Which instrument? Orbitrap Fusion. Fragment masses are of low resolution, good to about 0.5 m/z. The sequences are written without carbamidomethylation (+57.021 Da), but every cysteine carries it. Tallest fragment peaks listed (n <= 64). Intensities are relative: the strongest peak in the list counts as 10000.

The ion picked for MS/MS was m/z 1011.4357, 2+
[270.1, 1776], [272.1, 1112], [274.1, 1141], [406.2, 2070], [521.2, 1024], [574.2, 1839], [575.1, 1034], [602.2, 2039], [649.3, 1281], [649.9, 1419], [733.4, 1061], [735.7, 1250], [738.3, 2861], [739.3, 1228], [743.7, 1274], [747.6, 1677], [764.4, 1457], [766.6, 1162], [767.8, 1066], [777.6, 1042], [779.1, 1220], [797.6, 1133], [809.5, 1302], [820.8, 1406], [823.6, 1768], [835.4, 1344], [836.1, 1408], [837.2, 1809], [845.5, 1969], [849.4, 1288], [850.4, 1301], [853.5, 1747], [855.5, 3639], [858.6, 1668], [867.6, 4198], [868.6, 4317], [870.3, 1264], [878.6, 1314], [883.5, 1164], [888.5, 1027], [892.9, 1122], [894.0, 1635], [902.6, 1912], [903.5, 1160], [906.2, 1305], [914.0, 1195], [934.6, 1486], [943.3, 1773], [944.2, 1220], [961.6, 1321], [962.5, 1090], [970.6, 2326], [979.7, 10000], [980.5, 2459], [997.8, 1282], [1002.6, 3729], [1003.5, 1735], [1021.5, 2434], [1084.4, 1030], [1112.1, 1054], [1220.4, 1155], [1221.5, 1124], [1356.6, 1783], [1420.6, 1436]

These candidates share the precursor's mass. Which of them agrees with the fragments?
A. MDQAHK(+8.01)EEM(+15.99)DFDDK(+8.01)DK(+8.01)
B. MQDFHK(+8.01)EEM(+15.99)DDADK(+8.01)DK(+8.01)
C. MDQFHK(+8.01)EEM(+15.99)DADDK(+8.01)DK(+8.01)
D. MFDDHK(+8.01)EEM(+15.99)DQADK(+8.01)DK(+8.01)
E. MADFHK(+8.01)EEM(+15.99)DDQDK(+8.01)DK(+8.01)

The answer is E, MADFHK(+8.01)EEM(+15.99)DDQDK(+8.01)DK(+8.01). Per candidate, the matched b and y ions number 5 for A, 4 for B, 5 for C, 5 for D and 11 for E.

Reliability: high, 99%
Labelled peaks: {"precursor-H2O²⁺": 1002.6, "b6": 738.3, "y3": 406.2, "b5": 602.2, "a5": 574.2, "y2": 270.1, "y6": 764.4, "y11": 1420.6, "b7-NH3": 850.4, "b7-H2O": 849.4, "y5": 649.3, "b6 isotope": 739.3, "y4": 521.2}